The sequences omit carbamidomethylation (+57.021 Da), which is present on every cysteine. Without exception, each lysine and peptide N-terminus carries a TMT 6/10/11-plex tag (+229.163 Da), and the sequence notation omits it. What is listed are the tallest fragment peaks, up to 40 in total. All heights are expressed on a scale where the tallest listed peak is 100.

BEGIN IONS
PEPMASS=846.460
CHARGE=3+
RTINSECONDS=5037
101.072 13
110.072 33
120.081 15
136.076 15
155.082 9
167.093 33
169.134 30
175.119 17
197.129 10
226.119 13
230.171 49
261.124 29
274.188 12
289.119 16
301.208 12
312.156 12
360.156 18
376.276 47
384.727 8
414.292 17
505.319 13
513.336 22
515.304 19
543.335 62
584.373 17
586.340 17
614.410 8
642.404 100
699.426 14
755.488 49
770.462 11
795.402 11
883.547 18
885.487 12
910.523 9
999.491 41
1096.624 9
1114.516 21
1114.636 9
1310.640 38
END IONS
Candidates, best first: {"AIEVLQSSGLPVDGFYTQEVR": "almost certain, 99%"}
Mods: only the fixed ones
Molecular formula: C111[13C]4H182N27[15N]O36
Explained intensity: 63%
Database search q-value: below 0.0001
Fragment matches:
- immonium Q, 101.072
- immonium F, 120.081
- immonium Y, 136.076
- internal-PV-CO, 169.134
- y1, 175.119
- internal-PV, 197.129
- whole tag, 230.171
- y2, 274.188
- b1, 301.208
- internal-PVD, 312.156
- b2, 414.292
- b3, 543.335
- a4, 614.410
- b4, 642.404
- b5, 755.488
- y6, 795.402
- b6, 883.547
- y8, 999.491
- b9-H2O, 1096.624
- y9, 1114.516
- b9, 1114.636
- y11, 1310.640

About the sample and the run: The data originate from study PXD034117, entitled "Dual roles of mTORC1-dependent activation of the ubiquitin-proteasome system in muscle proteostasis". Sample: Mus musculus. Recorded for this sample: material: skeletal muscle. Digestion enzyme: trypsin. The instrument was Q Exactive HF.